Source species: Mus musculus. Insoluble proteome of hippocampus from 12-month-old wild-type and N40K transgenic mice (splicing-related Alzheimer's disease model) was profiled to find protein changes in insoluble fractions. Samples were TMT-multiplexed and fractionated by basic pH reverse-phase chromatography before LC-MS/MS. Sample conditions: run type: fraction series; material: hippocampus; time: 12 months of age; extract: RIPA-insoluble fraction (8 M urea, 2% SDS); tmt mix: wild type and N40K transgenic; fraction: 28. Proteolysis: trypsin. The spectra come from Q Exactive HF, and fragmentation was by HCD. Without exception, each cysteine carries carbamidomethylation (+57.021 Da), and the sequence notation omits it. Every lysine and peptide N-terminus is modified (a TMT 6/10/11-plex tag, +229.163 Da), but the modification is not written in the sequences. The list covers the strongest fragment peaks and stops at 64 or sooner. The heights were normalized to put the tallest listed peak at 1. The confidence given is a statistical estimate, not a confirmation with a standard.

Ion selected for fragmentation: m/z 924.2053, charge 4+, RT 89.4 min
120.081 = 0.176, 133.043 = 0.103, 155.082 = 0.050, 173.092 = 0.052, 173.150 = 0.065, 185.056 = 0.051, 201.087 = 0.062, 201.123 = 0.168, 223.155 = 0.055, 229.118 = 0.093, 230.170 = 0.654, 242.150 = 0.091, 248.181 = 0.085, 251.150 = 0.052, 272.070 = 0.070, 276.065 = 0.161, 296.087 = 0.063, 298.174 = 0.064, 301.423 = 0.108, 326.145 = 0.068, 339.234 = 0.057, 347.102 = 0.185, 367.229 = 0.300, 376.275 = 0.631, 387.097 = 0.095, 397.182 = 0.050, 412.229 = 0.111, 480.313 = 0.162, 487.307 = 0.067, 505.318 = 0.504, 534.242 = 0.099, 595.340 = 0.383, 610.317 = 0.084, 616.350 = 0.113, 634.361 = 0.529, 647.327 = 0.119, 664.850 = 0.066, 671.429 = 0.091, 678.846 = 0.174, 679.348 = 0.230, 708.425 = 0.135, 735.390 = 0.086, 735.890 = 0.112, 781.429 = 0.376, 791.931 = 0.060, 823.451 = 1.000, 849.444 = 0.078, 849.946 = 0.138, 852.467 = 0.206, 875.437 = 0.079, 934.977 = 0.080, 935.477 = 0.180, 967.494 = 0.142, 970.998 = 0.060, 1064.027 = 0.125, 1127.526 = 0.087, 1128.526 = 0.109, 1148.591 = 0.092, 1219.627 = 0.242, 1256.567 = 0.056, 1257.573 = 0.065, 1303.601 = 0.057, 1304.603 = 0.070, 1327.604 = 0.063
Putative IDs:
  HIDIDPNNAHILDGNAADLQAECDAFEEK | secure
Mods: only the fixed ones | Chemical formula: C152[13C]8H247N41[15N]2O55S | Monoisotopic mass: 3692.7782 Da | Cleavages seen: 22 of 28 | Protein match: Glucosamine-6-phosphate deaminase 2 (Gnpda2, Q9CRC9) | Residues: 96-124 | Species: Mus musculus | Residues the ladder does not order: P6-N8, G14-N15, A17-Q20
Assignments:
b5: 823.451
cleaved tag: 230.170
y1: 376.275
y3: 634.361
y2: 505.318
b3: 595.340
y4: 781.429
b1: 367.229
b9: 1219.627
b10 2+ M+1: 679.348
y5: 852.467
internal CDA: 347.102
imm. F: 120.081
b10 2+: 678.846
internal ID-CO: 201.123
b2: 480.313
internal CD: 276.065
y6: 967.494
b13 2+ M+1: 849.946
b4: 708.425
b16 3+: 647.327
y3-H2O: 616.350
b11 2+ M+1: 735.890
b5 2+: 412.229
y7 M+1: 1128.526
imm. C(cam): 133.043
internal PNNAH: 534.242
internal ID: 229.118
b8: 1148.591
internal LQ: 242.150
y7: 1127.526
b11 2+: 735.390
b9 2+: 610.317
b15 2+: 934.977
b13 2+: 849.444
internal PNN: 326.145
y2-H2O: 487.307
y8 M+1: 1257.573
b3 2+: 298.174
y9: 1327.604
internal AE: 201.087
b12 2+: 791.931
a1: 339.234
y8: 1256.567
internal HI-CO: 223.155
internal HI: 251.150
internal AE-CO: 173.092
internal PNNA: 397.182